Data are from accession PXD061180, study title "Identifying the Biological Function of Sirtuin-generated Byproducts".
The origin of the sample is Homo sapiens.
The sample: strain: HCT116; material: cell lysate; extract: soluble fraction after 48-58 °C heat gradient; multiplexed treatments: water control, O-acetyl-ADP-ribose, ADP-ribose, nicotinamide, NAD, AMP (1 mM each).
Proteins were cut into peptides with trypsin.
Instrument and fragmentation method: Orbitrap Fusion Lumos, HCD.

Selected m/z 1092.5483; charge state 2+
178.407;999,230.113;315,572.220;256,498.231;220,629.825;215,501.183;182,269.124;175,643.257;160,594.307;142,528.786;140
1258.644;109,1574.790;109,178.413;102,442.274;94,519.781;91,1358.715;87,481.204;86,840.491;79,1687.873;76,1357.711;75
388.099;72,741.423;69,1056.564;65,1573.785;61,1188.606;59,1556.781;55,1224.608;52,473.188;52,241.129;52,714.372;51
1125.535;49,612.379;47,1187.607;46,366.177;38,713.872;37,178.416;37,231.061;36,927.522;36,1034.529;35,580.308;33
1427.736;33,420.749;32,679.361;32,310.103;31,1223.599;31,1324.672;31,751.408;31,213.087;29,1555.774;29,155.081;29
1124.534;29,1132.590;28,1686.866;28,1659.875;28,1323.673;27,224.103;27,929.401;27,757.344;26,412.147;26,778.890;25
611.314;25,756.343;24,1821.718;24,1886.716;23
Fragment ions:
y2 +PN 230.113
y5 +PGN 498.231
y6 +L 611.314
b1 +[TMTpro]-H 442.274
b3 +GL 612.379
b4 +E 741.423
b5 +V 840.491
b6 +S 927.522
b7 +E 1056.564
b8 +M 1187.607
b9 +A 1258.644
b9(2+) 629.825
b10 +V 1357.711
b10(2+) 679.361
b12 +SE 1573.785
b13 +L 1686.866
y2-NH3 213.087
y5-NH3 481.204
b11-H2O(2+) 713.872
b12-H2O 1555.774
internal-PGN 269.124
internal-PGNP 366.177
b11-H2O(2+) iso1 714.372
b8 iso1 1188.606
b10 iso1 1358.715
b12 iso1 1574.790
First choice: [TMTpro]-HGLEVSEMAVSELPGNPN 0.99
Formula: C87[13C]7H151N23[15N]2O32S; Intensity explained: 41%; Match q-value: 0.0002; From protein: Splicing factor 3B subunit 3 (SF3B3, Q15393); Protein's organism: Homo sapiens; Cleavage: one end was not made by the enzyme; Order taken from the database: G2-L3, S11-E12, P14-N16, P17-N18